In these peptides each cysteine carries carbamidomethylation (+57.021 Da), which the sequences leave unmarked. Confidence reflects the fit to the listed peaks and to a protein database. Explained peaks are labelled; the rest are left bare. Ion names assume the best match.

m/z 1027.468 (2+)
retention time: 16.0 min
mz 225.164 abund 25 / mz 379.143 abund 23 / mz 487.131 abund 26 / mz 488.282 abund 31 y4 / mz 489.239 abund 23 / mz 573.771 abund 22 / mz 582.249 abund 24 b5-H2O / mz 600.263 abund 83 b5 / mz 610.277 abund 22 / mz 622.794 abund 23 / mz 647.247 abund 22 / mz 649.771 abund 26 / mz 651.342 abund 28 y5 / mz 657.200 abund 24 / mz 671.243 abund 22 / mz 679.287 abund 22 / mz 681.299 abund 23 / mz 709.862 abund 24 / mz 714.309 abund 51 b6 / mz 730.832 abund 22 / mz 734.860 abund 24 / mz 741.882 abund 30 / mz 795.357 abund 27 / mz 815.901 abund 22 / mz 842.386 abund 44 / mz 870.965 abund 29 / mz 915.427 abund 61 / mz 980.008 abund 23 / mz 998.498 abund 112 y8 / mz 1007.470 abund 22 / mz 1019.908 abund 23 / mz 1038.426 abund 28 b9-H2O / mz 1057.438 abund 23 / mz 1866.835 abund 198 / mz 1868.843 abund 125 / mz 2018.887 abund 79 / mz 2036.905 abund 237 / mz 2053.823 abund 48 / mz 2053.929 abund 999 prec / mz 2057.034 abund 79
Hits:
#1 ENDQINNNNPSYYNNIK	high
PTMs: none
Calculated monoisotopic mass: 2052.9137 Da
Share of listed intensity explained: 48%
Bond coverage: 5 of 16
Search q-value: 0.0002
Taxon: Plasmodium berghei
Order not shown by the fragments: E1-I5, P10-Y12, N14-K17

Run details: Protein cleavage by trypsin. Run on timsTOF Pro.